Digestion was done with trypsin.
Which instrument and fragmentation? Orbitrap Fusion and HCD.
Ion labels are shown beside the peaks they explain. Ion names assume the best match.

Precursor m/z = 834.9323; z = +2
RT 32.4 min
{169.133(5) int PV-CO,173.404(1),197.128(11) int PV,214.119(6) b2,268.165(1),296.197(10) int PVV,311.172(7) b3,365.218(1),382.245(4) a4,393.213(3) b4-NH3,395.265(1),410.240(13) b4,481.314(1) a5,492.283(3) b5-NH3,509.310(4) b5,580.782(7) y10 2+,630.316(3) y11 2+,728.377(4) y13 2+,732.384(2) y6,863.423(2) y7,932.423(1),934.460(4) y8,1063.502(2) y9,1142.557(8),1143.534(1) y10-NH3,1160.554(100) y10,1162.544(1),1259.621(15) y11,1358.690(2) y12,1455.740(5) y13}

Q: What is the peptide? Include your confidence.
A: VNPVVPEAMC[Carbamidomethyl]QVVAR, 99%